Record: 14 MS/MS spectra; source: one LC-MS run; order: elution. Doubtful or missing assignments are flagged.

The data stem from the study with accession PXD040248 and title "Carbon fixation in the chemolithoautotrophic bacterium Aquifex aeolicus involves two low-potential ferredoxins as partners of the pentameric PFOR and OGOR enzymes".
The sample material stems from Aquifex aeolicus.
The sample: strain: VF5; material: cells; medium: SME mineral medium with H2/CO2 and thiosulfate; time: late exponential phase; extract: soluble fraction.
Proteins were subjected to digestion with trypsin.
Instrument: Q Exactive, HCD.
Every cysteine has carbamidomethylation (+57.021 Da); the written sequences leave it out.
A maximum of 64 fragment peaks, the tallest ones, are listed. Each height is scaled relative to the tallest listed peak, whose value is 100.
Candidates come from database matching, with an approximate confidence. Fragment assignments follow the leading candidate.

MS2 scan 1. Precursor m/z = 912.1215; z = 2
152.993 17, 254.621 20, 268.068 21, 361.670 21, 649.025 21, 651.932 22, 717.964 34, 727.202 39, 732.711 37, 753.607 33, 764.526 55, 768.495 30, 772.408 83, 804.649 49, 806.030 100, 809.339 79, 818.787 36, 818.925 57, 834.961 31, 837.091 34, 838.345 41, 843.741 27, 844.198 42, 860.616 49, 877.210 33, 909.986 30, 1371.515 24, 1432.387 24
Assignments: no ion series assigned
Likeliest peptide: none found

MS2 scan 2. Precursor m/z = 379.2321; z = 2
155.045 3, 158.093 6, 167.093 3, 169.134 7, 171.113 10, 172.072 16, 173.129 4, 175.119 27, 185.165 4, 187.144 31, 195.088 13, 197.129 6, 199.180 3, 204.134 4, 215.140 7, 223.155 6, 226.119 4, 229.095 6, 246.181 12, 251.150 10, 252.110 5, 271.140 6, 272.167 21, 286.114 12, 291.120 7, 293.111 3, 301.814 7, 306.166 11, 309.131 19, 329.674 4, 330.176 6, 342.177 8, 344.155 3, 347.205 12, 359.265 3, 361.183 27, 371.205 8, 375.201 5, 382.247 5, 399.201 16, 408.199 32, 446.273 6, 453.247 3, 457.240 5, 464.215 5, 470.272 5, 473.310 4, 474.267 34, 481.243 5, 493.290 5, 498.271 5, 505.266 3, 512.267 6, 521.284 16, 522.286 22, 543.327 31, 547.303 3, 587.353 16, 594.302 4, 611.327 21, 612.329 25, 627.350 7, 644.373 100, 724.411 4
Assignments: y6 (644.373), y5 (587.353), b4 (399.201), y2 (246.181), int. GNN (286.114), b2 (171.113), int. NNL (342.177), a4 (371.205), y6-NH3 (627.350), y4 (473.310), y3 (359.265)
Likeliest peptide: LGNNLVK
Reliability: likely
Likely co-fragmented peptide: HGNVIHLGER/3 at m/z 377.87, with y1 (175.119), b2 (195.088), b3 (309.131), y3 (361.183), b4 (408.199), y4 (474.267), b5 (521.284), y5 (611.327), y6 (724.411)

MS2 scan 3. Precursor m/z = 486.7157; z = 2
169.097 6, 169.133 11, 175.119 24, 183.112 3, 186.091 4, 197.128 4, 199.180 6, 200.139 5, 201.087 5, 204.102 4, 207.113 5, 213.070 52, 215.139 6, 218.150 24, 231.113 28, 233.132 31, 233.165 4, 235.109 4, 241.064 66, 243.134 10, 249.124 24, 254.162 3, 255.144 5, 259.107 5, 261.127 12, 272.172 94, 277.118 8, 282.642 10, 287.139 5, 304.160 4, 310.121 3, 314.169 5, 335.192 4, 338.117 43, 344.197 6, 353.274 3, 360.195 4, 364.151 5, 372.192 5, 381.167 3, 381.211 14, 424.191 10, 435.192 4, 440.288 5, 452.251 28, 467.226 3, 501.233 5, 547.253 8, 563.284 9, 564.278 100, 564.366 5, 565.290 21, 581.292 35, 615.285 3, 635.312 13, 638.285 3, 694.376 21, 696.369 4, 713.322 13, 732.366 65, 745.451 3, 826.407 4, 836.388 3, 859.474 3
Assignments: no ion series assigned
Likeliest peptide: unknown

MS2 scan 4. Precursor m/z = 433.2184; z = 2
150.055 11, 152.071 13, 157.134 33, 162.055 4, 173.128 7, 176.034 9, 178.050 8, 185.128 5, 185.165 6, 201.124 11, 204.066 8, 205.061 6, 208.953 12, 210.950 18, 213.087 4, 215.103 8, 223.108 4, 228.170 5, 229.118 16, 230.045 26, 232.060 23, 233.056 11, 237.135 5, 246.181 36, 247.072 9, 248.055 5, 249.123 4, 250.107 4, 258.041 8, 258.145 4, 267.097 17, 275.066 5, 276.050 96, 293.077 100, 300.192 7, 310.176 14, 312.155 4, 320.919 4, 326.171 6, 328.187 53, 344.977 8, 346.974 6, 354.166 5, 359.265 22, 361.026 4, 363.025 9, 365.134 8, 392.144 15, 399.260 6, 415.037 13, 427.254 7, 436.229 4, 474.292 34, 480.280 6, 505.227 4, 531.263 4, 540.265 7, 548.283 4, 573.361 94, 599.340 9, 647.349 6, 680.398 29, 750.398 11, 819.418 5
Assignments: no ion series assigned
Likeliest peptide: no reliable match

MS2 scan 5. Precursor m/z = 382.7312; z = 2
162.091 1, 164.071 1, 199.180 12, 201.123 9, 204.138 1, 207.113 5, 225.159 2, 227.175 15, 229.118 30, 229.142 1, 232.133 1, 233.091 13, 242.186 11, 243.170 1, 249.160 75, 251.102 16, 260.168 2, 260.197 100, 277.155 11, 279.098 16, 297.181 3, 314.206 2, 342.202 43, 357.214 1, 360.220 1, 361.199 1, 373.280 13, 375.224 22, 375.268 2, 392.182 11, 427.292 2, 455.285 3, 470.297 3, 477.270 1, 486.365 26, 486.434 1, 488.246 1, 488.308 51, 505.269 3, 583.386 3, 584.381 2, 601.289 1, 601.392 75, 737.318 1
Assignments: no ion series assigned
Likeliest peptide: unidentified

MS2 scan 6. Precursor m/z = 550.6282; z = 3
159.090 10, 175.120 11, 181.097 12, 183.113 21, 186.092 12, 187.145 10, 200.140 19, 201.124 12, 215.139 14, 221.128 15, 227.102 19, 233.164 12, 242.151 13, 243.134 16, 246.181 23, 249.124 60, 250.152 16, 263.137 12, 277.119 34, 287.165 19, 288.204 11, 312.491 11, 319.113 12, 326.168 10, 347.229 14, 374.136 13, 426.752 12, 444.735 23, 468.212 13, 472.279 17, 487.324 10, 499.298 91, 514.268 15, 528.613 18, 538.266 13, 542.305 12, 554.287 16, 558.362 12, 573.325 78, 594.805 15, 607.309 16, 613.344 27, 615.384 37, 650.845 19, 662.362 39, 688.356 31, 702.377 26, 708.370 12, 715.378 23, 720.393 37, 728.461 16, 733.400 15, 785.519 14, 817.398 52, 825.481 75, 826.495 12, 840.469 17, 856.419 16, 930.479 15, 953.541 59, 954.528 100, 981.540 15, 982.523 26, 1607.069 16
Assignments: y5 (573.325), b2 (249.124), y7 (817.398), b6 (720.393), y6 (688.356), b6-H2O (702.377), y5 2+ (287.165), int. KETL (472.279), b5 (607.309), y8 (930.479), a2 (221.128), y3 (347.229)
Likeliest peptide: TFKETLLEDPEVTK
Reliability: very likely
Organism: Aquifex aeolicus

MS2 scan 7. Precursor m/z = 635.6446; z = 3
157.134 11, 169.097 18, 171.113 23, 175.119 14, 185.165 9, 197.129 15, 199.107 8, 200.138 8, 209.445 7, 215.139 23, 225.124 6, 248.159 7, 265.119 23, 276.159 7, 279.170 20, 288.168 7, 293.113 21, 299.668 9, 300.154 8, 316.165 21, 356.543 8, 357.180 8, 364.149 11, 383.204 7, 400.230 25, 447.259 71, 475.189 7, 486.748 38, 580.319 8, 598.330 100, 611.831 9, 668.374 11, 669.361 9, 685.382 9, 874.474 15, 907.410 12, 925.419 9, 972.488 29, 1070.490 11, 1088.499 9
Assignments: no ion series assigned
Likeliest peptide: none found

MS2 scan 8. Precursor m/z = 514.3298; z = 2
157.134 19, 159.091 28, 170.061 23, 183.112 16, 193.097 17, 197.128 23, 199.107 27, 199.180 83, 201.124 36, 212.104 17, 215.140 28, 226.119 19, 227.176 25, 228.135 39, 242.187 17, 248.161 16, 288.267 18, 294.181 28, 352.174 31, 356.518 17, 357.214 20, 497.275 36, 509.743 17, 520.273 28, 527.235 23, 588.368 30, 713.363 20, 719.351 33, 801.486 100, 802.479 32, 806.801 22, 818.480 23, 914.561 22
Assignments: y7 (801.486), a2 (199.180), y5 (588.368), b2 (227.176), y8 (914.561), y2 (248.161)
Likeliest peptide: ILNVINLTK
Reliability: likely

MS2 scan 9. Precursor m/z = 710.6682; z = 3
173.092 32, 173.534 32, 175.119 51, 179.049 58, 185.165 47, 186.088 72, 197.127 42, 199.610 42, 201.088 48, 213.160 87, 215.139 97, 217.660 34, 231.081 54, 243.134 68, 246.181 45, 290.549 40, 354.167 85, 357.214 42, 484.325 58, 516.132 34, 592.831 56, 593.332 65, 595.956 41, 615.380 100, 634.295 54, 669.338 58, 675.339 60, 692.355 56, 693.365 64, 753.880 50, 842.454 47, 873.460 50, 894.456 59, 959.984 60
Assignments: no ion series assigned
Likeliest peptide: unknown

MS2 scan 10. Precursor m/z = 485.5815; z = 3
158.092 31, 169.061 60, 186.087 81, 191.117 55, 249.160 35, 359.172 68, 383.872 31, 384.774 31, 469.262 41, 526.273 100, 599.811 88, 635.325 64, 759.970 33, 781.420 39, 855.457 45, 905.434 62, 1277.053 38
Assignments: y8 2+ (526.273), y9 2+ (599.811), b2 (186.087), y10 2+ (635.325), b2-NH3 (169.061), a2 (158.092)
Likeliest peptide: ANAFDYLRELDK
Reliability: very likely
Organism: Aquifex aeolicus

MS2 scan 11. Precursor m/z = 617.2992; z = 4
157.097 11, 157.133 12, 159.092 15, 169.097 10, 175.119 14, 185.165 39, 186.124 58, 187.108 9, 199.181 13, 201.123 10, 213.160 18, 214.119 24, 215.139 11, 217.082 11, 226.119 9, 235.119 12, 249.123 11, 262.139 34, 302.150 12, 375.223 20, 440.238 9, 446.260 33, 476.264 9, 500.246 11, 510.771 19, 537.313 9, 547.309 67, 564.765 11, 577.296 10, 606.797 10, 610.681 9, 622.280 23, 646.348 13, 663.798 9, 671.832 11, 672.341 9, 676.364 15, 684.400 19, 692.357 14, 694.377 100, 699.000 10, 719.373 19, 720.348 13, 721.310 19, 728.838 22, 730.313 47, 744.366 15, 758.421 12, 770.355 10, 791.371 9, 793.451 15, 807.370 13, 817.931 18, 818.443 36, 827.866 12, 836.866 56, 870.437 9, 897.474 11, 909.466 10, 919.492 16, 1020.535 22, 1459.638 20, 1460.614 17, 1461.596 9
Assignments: no ion series assigned
Likeliest peptide: none found

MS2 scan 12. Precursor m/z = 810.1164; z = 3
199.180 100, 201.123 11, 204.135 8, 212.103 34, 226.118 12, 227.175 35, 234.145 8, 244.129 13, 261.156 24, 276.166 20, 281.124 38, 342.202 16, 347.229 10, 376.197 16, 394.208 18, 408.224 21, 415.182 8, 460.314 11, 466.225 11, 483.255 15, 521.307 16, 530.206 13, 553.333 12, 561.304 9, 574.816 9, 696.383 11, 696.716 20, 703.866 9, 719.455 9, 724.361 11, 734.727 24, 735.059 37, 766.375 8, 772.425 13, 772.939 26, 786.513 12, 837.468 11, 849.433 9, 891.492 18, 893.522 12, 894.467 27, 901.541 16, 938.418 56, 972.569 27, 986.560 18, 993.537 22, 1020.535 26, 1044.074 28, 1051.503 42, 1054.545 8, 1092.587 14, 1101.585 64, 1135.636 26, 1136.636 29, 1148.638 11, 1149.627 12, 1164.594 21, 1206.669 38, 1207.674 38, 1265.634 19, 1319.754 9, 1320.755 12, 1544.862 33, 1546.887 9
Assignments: no ion series assigned
Likeliest peptide: no confident match
Part of the spectrum fits: NPSIAYADGGLVILSK/2 at m/z 809.45, with b2 (212.103), y2 (234.145), y3 (347.229), y4 (460.314), b5 (483.255), y8 (786.513), y9 (901.541), y10 (972.569), y11 (1135.636), y12 (1206.669), y13 (1319.754)

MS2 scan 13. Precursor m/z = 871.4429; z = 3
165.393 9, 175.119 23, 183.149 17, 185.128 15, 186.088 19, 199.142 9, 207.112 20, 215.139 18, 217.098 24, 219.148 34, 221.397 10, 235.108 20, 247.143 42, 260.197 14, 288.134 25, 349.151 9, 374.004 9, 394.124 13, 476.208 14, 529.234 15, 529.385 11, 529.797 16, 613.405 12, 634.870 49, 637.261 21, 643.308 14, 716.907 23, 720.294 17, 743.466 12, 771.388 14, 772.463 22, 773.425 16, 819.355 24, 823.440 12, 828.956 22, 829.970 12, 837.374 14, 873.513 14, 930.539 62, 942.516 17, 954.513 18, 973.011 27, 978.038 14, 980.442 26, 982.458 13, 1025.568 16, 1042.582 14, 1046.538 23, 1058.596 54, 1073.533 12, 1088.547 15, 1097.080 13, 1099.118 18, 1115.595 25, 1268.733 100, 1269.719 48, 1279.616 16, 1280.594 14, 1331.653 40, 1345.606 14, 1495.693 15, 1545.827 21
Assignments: no ion series assigned
Likeliest peptide: no peptide assigned

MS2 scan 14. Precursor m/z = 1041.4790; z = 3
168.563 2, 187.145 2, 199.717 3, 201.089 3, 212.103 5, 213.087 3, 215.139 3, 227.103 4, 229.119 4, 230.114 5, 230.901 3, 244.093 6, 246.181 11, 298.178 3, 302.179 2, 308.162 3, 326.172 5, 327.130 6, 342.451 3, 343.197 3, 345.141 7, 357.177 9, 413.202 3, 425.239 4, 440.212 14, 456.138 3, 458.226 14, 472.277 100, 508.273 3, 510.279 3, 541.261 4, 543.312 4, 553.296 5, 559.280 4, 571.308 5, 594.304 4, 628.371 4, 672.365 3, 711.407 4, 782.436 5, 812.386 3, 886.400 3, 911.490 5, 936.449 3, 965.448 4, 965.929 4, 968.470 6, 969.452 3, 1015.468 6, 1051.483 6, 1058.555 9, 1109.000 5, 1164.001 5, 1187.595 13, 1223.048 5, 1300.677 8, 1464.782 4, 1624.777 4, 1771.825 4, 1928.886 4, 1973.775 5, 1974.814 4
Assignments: no ion series assigned
Likeliest peptide: not identified